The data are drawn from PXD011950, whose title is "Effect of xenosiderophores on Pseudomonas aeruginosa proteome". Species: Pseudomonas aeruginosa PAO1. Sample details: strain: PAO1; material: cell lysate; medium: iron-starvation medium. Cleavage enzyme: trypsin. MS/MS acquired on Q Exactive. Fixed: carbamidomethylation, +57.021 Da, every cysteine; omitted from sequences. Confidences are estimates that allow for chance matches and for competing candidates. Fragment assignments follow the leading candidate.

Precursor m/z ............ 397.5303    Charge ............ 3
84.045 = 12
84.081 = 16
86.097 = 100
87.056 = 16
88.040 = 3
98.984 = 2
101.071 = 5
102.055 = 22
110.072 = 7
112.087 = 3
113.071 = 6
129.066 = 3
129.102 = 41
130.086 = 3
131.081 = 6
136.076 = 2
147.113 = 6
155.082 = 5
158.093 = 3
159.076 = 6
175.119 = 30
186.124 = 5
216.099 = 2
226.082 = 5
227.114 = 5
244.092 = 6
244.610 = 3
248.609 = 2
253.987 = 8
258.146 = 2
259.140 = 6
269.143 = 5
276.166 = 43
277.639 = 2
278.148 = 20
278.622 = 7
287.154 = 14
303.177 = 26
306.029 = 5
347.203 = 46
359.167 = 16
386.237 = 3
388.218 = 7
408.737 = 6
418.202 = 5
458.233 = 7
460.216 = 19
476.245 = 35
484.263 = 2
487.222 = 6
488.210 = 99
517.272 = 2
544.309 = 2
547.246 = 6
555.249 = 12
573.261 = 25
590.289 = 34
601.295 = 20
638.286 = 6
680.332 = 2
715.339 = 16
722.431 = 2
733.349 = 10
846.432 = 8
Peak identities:
m/z 84.045: imm. E-H2O
m/z 86.097: imm. L/I
m/z 87.056: imm. N
m/z 88.040: imm. D
m/z 102.055: imm. E
m/z 112.087: imm. R-NH3
m/z 158.093: y1-NH3+
m/z 175.119: y1+
m/z 216.099: int(NE-CO)
m/z 226.082: int(NE-H2O)
m/z 227.114: b2-NH3+
m/z 244.092: int(NE)
m/z 244.610: b4++
m/z 259.140: y2-NH3+
m/z 276.166: y2+
m/z 347.203: y3+
m/z 359.167: b3+
m/z 458.233: y4-H2O+
m/z 460.216: a4+
m/z 476.245: y4+
m/z 488.210: b4+
m/z 573.261: y5-NH3+
m/z 590.289: y5+
m/z 601.295: b5+
m/z 715.339: b6+
Shortlist:
  SRDEINEATR (99%)
Modified residues: none
Elemental formula: C46H79N17O20
Share of listed intensity explained: 67%
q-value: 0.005
Precursor neutral mass: 1189.569 Da
Cleavage: one end was not made by the enzyme